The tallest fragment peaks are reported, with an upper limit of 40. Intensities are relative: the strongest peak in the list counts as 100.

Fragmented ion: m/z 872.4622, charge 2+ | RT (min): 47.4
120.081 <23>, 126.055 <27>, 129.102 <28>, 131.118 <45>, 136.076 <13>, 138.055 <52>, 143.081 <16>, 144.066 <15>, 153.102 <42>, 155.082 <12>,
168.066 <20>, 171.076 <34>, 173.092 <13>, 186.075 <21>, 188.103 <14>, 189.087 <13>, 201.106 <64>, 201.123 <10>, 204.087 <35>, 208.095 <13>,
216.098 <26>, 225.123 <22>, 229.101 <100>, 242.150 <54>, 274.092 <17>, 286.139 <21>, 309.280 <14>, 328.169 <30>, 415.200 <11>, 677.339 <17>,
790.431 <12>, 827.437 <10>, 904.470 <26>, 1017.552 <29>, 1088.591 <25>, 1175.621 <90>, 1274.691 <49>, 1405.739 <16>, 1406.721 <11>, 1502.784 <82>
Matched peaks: y7 = 677.34 | y8 +I = 790.43 | y9 +N = 904.47 | y10 +L = 1017.55 | y11 +A = 1088.59 | y12 +S = 1175.62 | y13 +V = 1274.69 | y14 +M = 1405.74 | y15 +P = 1502.78 | b2 +LQ = 242.15 | b2-NH3 = 225.12 | int(GGT) = 216.10 | int(PMV) = 328.17 | int(PMVS) = 415.20
Likeliest peptide: LQPMVSALNIRVGGTGM
Assignment confidence: very high
Mods: none
Calculated mass: 1742.9171 Da
Explained intensity: 42%
Bond coverage: 9 of 16
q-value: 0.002
Taxon: Homo sapiens
Precursor neutral mass: 1742.910 Da
Residues whose order the peaks leave open: L1-Q2, R11-M17

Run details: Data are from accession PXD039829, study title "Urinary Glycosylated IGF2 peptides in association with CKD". Organism of origin: Homo sapiens. Sample conditions: material: urine; method: CE-MS/MS, Orbitrap Velos, positive mode, HCD. The peptides were measured without protease digestion.